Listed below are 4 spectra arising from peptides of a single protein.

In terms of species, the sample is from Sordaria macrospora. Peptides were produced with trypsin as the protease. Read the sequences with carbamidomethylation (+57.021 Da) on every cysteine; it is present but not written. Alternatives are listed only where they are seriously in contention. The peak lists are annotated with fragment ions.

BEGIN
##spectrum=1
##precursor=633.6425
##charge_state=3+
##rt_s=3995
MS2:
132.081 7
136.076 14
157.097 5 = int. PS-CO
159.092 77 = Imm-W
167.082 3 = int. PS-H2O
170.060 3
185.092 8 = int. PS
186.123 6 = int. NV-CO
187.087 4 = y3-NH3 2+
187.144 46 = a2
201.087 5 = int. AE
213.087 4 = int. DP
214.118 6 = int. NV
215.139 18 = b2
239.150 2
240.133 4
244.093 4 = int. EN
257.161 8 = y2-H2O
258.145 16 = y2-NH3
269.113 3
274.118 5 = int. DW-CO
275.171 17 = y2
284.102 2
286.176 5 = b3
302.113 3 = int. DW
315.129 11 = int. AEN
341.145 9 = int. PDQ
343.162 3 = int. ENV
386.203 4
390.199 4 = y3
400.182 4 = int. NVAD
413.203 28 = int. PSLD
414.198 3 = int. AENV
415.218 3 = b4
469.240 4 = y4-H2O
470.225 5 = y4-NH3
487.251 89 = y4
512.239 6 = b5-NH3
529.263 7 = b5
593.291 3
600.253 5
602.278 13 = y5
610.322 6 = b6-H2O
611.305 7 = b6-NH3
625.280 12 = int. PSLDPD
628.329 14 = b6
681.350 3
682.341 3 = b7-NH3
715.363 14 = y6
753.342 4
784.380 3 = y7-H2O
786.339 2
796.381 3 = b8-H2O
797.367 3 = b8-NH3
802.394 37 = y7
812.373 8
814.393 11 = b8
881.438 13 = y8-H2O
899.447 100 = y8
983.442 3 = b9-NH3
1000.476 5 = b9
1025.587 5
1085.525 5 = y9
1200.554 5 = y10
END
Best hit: TLAENVADWPSLDPDQK [99%]

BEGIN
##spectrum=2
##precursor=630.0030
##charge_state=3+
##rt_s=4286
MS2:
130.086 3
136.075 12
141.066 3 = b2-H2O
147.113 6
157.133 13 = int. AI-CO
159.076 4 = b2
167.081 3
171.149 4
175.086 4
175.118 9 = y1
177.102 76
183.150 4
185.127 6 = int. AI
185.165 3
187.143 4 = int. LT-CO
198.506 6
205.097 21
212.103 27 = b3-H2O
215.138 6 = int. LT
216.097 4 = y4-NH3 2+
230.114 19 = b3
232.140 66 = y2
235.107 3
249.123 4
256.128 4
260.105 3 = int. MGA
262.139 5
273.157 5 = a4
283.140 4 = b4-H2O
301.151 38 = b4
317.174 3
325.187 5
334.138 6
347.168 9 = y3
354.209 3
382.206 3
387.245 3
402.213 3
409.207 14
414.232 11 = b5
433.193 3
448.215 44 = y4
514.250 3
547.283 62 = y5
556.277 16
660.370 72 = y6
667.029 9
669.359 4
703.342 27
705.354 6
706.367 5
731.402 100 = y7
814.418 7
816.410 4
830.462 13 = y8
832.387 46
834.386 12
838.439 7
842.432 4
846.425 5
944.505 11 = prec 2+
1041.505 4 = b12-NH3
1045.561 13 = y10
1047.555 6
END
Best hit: ASAAIMGAGLTNVALVTDGR [99%]

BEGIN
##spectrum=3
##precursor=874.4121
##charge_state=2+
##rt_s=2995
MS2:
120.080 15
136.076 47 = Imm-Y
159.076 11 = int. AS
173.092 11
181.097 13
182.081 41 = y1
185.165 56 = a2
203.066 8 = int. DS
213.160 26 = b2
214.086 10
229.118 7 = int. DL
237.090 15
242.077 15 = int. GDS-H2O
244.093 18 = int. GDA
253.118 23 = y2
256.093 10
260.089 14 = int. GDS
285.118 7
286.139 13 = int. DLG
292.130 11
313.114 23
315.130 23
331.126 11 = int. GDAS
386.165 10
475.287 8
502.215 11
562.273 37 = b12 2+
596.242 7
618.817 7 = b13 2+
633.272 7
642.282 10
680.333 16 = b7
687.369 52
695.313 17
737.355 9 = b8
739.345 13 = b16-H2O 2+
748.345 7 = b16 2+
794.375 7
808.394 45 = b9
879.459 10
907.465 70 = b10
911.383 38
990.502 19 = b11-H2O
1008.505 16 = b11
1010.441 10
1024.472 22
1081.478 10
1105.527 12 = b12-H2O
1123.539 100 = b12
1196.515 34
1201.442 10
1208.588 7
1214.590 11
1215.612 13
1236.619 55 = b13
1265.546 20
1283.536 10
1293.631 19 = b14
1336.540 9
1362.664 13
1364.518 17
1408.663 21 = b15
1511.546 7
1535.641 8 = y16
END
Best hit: LVGDASHGAVTDLGDSAY [99%]

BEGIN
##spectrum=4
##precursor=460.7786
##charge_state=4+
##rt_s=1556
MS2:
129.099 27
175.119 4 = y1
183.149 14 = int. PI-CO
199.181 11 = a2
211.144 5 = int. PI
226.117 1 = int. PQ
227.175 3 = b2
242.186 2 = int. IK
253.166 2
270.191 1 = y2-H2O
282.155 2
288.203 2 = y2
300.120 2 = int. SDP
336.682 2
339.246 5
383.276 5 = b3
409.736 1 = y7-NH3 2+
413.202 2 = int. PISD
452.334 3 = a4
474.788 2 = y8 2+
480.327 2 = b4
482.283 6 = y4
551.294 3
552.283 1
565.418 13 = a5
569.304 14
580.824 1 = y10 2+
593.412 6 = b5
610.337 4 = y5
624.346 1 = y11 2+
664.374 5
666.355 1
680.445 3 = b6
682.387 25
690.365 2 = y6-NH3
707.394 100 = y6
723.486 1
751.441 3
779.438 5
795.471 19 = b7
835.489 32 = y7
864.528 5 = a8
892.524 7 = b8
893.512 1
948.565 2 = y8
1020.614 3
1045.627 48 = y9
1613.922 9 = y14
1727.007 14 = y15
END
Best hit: IIRPISDPIKPQGHIR [99%]

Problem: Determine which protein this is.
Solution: dihydroxy-acid dehydratase (SMACR_02039, A0A8S8ZSF6).

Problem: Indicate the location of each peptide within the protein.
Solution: TLAENVADWPSLDPDQK (403-419), IIRPISDPIKPQGHIR (420-435), ASAAIMGAGLTNVALVTDGR (508-527), LVGDASHGAVTDLGDSAY (612-629).

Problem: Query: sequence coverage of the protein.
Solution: They cover 71 of 629 residues (11%).